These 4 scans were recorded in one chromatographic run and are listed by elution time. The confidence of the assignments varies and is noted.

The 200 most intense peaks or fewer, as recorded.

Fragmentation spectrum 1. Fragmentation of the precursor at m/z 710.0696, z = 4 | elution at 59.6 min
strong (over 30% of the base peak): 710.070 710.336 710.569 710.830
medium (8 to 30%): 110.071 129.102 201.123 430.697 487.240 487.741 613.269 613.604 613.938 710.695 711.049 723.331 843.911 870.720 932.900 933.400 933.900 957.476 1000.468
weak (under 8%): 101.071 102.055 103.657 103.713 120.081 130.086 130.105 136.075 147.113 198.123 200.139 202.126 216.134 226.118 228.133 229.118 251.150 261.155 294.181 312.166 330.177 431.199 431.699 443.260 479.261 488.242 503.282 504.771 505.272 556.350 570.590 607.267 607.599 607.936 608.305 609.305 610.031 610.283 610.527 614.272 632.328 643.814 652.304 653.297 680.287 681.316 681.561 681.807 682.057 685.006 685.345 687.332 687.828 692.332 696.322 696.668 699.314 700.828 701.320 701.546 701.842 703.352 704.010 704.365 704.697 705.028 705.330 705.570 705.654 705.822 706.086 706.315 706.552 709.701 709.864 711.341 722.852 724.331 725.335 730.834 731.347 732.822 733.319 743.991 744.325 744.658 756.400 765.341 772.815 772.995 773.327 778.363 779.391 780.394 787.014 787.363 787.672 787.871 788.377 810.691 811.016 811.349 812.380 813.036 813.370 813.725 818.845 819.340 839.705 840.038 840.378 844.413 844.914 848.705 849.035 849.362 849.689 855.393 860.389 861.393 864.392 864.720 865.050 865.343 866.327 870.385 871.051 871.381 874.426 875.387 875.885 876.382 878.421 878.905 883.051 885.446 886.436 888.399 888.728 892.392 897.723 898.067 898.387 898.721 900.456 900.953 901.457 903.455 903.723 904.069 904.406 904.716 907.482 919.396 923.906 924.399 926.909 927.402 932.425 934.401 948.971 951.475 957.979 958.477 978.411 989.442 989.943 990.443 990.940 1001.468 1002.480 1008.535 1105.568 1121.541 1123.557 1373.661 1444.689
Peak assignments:
| m/z | ion |
|---|---|
| 147.113 | y(1) |
| 294.181 | y(2) |
| 479.261 | y(4) |
| 608.305 | y(5) |
| 723.331 | y(6) |
| 860.389 | y(7) |
| 430.697 | y(7)^2 |
| 487.240 | y(8)^2 |
| 919.396 | y(15)^2 |
| 613.269 | y(15)^3 |
| 813.036 | y(20)^3 |
| 870.385 | y(22)^3 |
| 681.316 | y(23)^4 |
| 229.118 | b(2) |
| 885.446 | b(8) |
| 1000.468 | b(9) |
| 700.828 | b(12)^2 |
| 765.341 | b(13)^2 |
| 875.387 | b(15)^2 |
| 932.900 | b(16)^2 |
| 989.442 | b(17)^2 |
| 705.654 | b(18)^3 |
| 743.991 | b(19)^3 |
| 787.014 | b(20)^3 |
| 810.691 | b(21)^3 |
| 848.705 | b(22)^3 |
| 897.723 | b(23)^3 |
| 129.102 | y(1)-18 |
| 130.086 | y(1)-17 |
| 705.330 | y(6)-18 |
| 610.283 | b(6)-18 |
| 923.906 | b(16)-18^2 |
| 924.399 | b(16)-17^2 |
| 201.123 | a(2) |
| 705.570 | prec-18^4 |
| 705.822 | prec-17^4 |
| 710.070 | prec^4 |
| 200.139 | internal IN-28 |
| 228.133 | internal IN |
| 251.150 | internal LH |
| 102.055 | imm. E |
| 110.071 | imm. H |
| 120.081 | imm. F |
| 136.075 | imm. Y |
| 130.105 | y(1)-18 iso1 |
| 202.126 | a(2) iso1 |
| 431.199 | y(7)^2 iso1 |
| 431.699 | y(7)^2 iso2 |
| 487.741 | y(8)^2 iso1 |
| 488.242 | y(8)^2 iso2 |
| 609.305 | y(5) iso1 |
| 613.604 | y(15)^3 iso1 |
| 613.938 | y(15)^3 iso2 |
| 614.272 | y(15)^3 iso3 |
| 681.561 | y(23)^4 iso1 |
| 681.807 | y(23)^4 iso2 |
| 682.057 | y(23)^4 iso3 |
| 724.331 | y(6) iso1 |
| 725.335 | y(6) iso2 |
| 744.325 | b(19)^3 iso1 |
| 744.658 | b(19)^3 iso2 |
| 813.370 | y(20)^3 iso1 |
| 849.035 | b(22)^3 iso1 |
| 849.362 | b(22)^3 iso2 |
| 849.689 | b(22)^3 iso3 |
| 861.393 | y(7) iso1 |
| 870.720 | y(22)^3 iso1 |
| 871.051 | y(22)^3 iso2 |
| 871.381 | y(22)^3 iso3 |
| 875.885 | b(15)^2 iso1 |
| 876.382 | b(15)^2 iso2 |
| 933.400 | b(16)^2 iso1 |
| 933.900 | b(16)^2 iso2 |
| 934.401 | b(16)^2 iso3 |
| 989.943 | b(17)^2 iso1 |
| 990.443 | b(17)^2 iso2 |
| 990.940 | b(17)^2 iso3 |
| 1001.468 | b(9) iso1 |
| 1002.480 | b(9) iso2 |
Shortlist:
1) DIGDINRTN(deam)ERDEGYDLHDEANFK, probability 0.90
2) DIGDIN(deam)RTNERDEGYDLHDEANFK, probability 0.05
The fragments leave the site open.
Matched intensity: 52%

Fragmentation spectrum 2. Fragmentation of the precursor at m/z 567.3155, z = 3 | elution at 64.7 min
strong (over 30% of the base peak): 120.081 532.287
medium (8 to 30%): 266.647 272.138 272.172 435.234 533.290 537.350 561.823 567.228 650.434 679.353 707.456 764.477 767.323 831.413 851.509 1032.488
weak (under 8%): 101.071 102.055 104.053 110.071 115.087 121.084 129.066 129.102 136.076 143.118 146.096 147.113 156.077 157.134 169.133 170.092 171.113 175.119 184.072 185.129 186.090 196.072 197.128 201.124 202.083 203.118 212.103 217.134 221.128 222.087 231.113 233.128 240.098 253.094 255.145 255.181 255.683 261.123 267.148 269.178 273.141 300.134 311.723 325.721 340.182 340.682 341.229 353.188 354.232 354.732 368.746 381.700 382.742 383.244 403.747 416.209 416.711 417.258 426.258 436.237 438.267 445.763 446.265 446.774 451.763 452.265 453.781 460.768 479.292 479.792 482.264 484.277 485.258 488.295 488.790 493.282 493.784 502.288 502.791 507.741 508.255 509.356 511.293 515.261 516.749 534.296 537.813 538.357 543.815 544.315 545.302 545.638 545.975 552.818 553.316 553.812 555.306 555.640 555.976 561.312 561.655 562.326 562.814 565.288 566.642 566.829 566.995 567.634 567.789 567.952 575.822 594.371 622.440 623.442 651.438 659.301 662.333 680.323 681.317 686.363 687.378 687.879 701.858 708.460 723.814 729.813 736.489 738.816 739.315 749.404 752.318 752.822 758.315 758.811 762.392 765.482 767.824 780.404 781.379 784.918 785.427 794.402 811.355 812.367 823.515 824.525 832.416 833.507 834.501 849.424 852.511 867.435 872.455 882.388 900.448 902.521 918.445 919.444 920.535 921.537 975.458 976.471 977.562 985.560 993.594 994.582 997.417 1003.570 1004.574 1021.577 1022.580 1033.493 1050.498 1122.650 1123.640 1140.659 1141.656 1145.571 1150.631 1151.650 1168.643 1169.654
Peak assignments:
| m/z | ion |
|---|---|
| 175.119 | y(1) |
| 272.172 | y(2) |
| 435.234 | y(3) |
| 532.287 | y(4) |
| 266.647 | y(4)^2 |
| 679.353 | y(5) |
| 340.182 | y(5)^2 |
| 780.404 | y(6) |
| 849.424 | y(7) |
| 1050.498 | y(10) |
| 185.129 | b(2) |
| 341.229 | b(3) |
| 537.350 | b(5) |
| 269.178 | b(5)^2 |
| 650.434 | b(6) |
| 325.721 | b(6)^2 |
| 707.456 | b(7) |
| 354.232 | b(7)^2 |
| 764.477 | b(8) |
| 382.742 | b(8)^2 |
| 851.509 | b(9) |
| 426.258 | b(9)^2 |
| 920.535 | b(10) |
| 460.768 | b(10)^2 |
| 1021.577 | b(11) |
| 511.293 | b(11)^2 |
| 1168.643 | b(12) |
| 255.145 | y(2)-17 |
| 515.261 | y(4)-17 |
| 662.333 | y(5)-17 |
| 762.392 | y(6)-18 |
| 381.700 | y(6)-18^2 |
| 831.413 | y(7)-18 |
| 416.209 | y(7)-18^2 |
| 918.445 | y(8)-18 |
| 975.458 | y(9)-18 |
| 1032.488 | y(10)-18 |
| 516.749 | y(10)-18^2 |
| 1145.571 | y(11)-18 |
| 749.404 | y(14)-18^2 |
| 784.918 | y(15)-18^2 |
| 902.521 | b(10)-18 |
| 451.763 | b(10)-18^2 |
| 1003.570 | b(11)-18 |
| 502.288 | b(11)-18^2 |
| 1150.631 | b(12)-18 |
| 575.822 | b(12)-18^2 |
| 157.134 | a(2) |
| 509.356 | a(5) |
| 622.440 | a(6) |
| 823.515 | a(9) |
| 561.312 | prec-18^3 |
| 143.118 | internal LG-28 |
| 169.133 | internal PV-28 |
| 171.113 | internal LG |
| 184.072 | internal GGS-18 |
| 197.128 | internal PV |
| 202.083 | internal GGS |
| 233.128 | internal PY-28 |
| 261.123 | internal PY |
| 120.081 | imm. F |
| 136.076 | imm. Y |
| 121.084 | imm. F iso1 |
| 267.148 | y(4)^2 iso1 |
| 340.682 | y(5)^2 iso1 |
| 354.732 | b(7)^2 iso1 |
| 383.244 | b(8)^2 iso1 |
| 416.711 | y(7)-18^2 iso1 |
| 436.237 | y(3) iso1 |
| 452.265 | b(10)-18^2 iso1 |
| 502.791 | b(11)-18^2 iso1 |
| 533.290 | y(4) iso1 |
| 534.296 | y(4) iso2 |
| 538.357 | b(5) iso1 |
| 623.442 | a(6) iso1 |
| 651.438 | b(6) iso1 |
| 708.460 | b(7) iso1 |
| 765.482 | b(8) iso1 |
| 824.525 | a(9) iso1 |
| 832.416 | y(7)-18 iso1 |
| 852.511 | b(9) iso1 |
| 919.444 | y(8)-18 iso1 |
| 921.537 | b(10) iso1 |
| 1004.574 | b(11)-18 iso1 |
| 1022.580 | b(11) iso1 |
| 1033.493 | y(10)-18 iso1 |
| 1169.654 | b(12) iso1 |
Shortlist:
1) LARPVLGGSS(-h2o)TFPYPR, probability 0.75
2) LARPVLGGSST(-h2o)FPYPR, probability 0.15
The fragments leave the site open.

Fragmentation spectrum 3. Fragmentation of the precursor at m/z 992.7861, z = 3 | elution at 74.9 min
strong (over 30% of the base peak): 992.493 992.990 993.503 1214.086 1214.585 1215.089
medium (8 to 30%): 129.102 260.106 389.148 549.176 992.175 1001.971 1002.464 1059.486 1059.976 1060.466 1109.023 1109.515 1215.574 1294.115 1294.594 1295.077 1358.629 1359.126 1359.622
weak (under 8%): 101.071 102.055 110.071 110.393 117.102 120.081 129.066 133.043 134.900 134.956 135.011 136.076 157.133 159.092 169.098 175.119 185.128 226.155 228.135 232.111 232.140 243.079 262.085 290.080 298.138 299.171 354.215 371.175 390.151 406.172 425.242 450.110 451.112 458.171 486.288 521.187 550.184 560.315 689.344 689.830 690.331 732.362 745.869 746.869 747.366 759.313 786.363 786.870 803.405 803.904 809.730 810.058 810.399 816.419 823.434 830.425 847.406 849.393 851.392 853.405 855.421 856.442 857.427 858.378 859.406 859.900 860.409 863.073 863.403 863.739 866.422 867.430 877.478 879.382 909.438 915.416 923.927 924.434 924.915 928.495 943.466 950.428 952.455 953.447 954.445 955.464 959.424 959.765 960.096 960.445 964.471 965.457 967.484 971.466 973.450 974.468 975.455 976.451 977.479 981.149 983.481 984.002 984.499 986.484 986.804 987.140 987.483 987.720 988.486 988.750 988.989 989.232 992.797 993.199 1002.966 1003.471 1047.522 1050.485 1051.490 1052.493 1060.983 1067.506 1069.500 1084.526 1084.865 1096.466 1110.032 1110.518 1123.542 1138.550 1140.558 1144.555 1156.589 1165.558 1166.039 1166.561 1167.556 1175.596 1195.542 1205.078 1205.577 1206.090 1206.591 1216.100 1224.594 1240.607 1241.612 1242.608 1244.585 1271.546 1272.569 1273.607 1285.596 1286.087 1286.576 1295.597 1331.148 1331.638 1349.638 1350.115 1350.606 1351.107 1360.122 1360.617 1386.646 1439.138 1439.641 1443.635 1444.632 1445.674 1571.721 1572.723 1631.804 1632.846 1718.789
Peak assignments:
| m/z | ion |
|---|---|
| 175.119 | y(1) |
| 232.140 | y(2) |
| 560.315 | y(6) |
| 849.393 | y(8) |
| 950.428 | y(9) |
| 1051.490 | y(10) |
| 1271.546 | y(12) |
| 1443.635 | y(14) |
| 1571.721 | y(15) |
| 786.363 | y(15)^2 |
| 1718.789 | y(16) |
| 923.927 | y(17)^2 |
| 973.450 | y(18)^2 |
| 1001.971 | y(19)^2 |
| 1059.486 | y(20)^2 |
| 1109.023 | y(21)^2 |
| 1165.558 | y(22)^2 |
| 1214.086 | y(23)^2 |
| 1294.115 | y(24)^2 |
| 863.073 | y(24)^3 |
| 1358.629 | y(25)^2 |
| 959.424 | y(26)^3 |
| 260.106 | b(2) |
| 389.148 | b(3) |
| 549.176 | b(4) |
| 759.313 | b(6) |
| 858.378 | b(7) |
| 851.392 | y(16)-17^2 |
| 915.416 | y(17)-17^2 |
| 964.471 | y(18)-18^2 |
| 1050.485 | y(20)-18^2 |
| 1205.078 | y(23)-18^2 |
| 1205.577 | y(23)-17^2 |
| 1285.596 | y(24)-17^2 |
| 1349.638 | y(25)-18^2 |
| 1350.115 | y(25)-17^2 |
| 1386.646 | b(12)-18 |
| 232.111 | a(2) |
| 521.187 | a(4) |
| 228.135 | internal VQ |
| 262.085 | internal TC(cam) |
| 290.080 | internal C(cam)E |
| 371.175 | internal C(cam)PL |
| 425.242 | internal PLVD |
| 450.110 | internal C(cam)EC(cam) |
| 101.071 | imm. Q |
| 102.055 | imm. E |
| 120.081 | imm. F |
| 133.043 | imm. C(cam) |
| 136.076 | imm. Y |
| 390.151 | b(3) iso1 |
| 451.112 | internal C(cam)EC(cam) iso1 |
| 550.184 | b(4) iso1 |
| 786.870 | y(15)^2 iso1 |
| 863.403 | y(24)^3 iso1 |
| 863.739 | y(24)^3 iso2 |
| 924.434 | y(17)^2 iso1 |
| 959.765 | y(26)^3 iso1 |
| 960.096 | y(26)^3 iso2 |
| 1002.464 | y(19)^2 iso1 |
| 1002.966 | y(19)^2 iso2 |
| 1003.471 | y(19)^2 iso3 |
| 1052.493 | y(10) iso1 |
| 1214.585 | y(23)^2 iso1 |
| 1215.089 | y(23)^2 iso2 |
| 1286.087 | y(24)-17^2 iso1 |
| 1350.606 | y(25)-17^2 iso1 |
| 1351.107 | y(25)-17^2 iso2 |
| 1359.126 | y(25)^2 iso1 |
| 1359.622 | y(25)^2 iso2 |
| 1360.122 | y(25)^2 iso3 |
| 1444.632 | y(14) iso1 |
| 1572.723 | y(15) iso1 |
Shortlist:
1) VC(cam)EC(cam)PLVDGVQFKGDGYTTC(cam)EASGLGR at M+1, probability 0.99
Matched intensity: 42%

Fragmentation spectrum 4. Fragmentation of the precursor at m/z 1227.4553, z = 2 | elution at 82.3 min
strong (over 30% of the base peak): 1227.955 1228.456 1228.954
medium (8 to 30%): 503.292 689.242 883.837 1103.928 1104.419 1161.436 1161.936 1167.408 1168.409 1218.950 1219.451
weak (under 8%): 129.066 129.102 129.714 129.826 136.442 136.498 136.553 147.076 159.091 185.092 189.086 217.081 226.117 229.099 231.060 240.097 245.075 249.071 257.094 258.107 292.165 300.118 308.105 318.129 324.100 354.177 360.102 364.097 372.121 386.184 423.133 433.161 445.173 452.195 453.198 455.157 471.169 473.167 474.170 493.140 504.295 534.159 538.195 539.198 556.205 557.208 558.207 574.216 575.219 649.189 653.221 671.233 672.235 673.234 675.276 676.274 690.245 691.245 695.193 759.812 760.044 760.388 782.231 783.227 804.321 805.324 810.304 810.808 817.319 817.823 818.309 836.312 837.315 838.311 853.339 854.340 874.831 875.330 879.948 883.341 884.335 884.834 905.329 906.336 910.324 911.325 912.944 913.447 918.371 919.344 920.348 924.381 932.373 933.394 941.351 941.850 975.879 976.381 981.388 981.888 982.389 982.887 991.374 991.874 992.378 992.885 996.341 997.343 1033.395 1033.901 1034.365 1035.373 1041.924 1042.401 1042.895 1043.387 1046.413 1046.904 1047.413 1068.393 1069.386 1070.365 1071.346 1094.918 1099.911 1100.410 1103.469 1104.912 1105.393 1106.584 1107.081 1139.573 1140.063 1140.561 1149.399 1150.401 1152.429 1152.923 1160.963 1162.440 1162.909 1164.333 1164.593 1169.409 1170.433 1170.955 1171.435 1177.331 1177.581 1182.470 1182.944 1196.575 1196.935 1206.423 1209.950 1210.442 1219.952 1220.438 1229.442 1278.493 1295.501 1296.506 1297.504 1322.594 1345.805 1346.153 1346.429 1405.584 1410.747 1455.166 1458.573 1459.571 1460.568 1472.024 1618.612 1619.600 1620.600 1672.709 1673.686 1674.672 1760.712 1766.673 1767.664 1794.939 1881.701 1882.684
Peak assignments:
| m/z | ion |
|---|---|
| 249.071 | y(2) |
| 364.097 | y(3) |
| 493.140 | y(4) |
| 695.193 | y(6) |
| 782.231 | y(7) |
| 910.324 | y(8) |
| 1070.365 | y(9) |
| 1167.408 | y(10) |
| 1295.501 | y(11) |
| 1458.573 | y(12) |
| 883.341 | y(14)^2 |
| 991.374 | y(16)^2 |
| 257.094 | b(2) |
| 372.121 | b(3) |
| 473.167 | b(4) |
| 574.216 | b(5) |
| 689.242 | b(6) |
| 836.312 | b(7) |
| 996.341 | b(8) |
| 981.388 | b(16)^2 |
| 231.060 | y(2)-18 |
| 1149.399 | y(10)-18 |
| 455.157 | b(4)-18 |
| 556.205 | b(5)-18 |
| 671.233 | b(6)-18 |
| 1094.918 | b(18)-17^2 |
| 1152.429 | b(19)-17^2 |
| 229.099 | a(2) |
| 445.173 | a(4) |
| 1218.950 | prec-17^2 |
| 300.118 | internal DTT-18 |
| 318.129 | internal DTT |
| 360.102 | internal DED |
| 386.184 | internal KPC(cam) |
| 423.133 | internal DFC(cam) |
| 452.195 | internal C(cam)YK |
| 471.169 | internal FC(cam)Y |
| 675.276 | internal PC(cam)KSSD |
| 453.198 | internal C(cam)YK iso1 |
| 474.170 | b(4) iso1 |
| 557.208 | b(5)-18 iso1 |
| 558.207 | b(5)-18 iso2 |
| 575.219 | b(5) iso1 |
| 672.235 | b(6)-18 iso1 |
| 673.234 | b(6)-18 iso2 |
| 676.274 | internal PC(cam)KSSD iso1 |
| 690.245 | b(6) iso1 |
| 691.245 | b(6) iso2 |
| 837.315 | b(7) iso1 |
| 838.311 | b(7) iso2 |
| 911.325 | y(8) iso1 |
| 997.343 | b(8) iso1 |
| 1150.401 | y(10)-18 iso1 |
| 1152.923 | b(19)-17^2 iso1 |
| 1168.409 | y(10) iso1 |
| 1169.409 | y(10) iso2 |
| 1219.451 | prec-17^2 iso1 |
| 1219.952 | prec-17^2 iso2 |
| 1296.506 | y(11) iso1 |
| 1297.504 | y(11) iso2 |
| 1459.571 | y(12) iso1 |
| 1460.568 | y(12) iso2 |
Shortlist:
1) C(pyrocam)LDTTDFC(cam)YKPC(cam)KSSDEDDD, probability 0.75

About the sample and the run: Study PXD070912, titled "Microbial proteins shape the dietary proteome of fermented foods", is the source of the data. The sample: material: tempeh; extract: SDS lysate, S-Trap tryptic peptides. Cleaved with trypsin. Instrument: Orbitrap Exploris 480 (fragmentation by HCD).